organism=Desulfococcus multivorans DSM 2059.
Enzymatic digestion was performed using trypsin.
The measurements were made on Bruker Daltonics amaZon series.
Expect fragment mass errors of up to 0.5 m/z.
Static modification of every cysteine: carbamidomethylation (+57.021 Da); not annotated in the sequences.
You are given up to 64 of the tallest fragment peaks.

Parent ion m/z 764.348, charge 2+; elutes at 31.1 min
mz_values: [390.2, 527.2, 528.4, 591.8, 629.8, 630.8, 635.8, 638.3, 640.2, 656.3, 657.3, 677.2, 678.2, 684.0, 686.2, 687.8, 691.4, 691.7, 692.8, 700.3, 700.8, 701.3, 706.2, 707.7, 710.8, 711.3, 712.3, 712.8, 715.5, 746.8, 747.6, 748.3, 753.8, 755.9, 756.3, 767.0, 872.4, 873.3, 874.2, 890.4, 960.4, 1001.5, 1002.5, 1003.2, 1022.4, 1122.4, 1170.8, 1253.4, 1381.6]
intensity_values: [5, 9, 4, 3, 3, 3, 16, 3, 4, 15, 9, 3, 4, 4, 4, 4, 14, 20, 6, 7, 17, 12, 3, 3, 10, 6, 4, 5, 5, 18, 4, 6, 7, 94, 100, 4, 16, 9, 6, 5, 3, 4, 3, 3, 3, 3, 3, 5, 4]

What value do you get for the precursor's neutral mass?
It comes to 1526.681 Da, via (m/z − 1.00728) × 2.

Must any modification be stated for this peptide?
No, none to report.

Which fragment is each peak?
| m/z | ion |
|---|---|
| 390.2 | y3 |
| 527.2 | y4 |
| 528.4 | y4 M+1 |
| 635.8 | y10++ |
| 638.3 | y5-H2O |
| 656.3 | y5 |
| 691.7 | b12++ |
| 756.3 | p-NH3++ |
| 872.4 | b8 |
| 873.3 | b8 M+1 |
| 890.4 | y7-H2O |
| 1001.5 | b9 |
| 1002.5 | b9 M+1 |
| 1022.4 | y8 |
| 1253.4 | y10-NH3 |
| 1381.6 | b12 |

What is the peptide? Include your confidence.
#1 SAVTFNHDEHNEK	confident

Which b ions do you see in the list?
b8, b9 and b12.

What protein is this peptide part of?
Cytochrome c, class III, conserved region (dsmv_0153, S7V7A1), residues 46 to 58.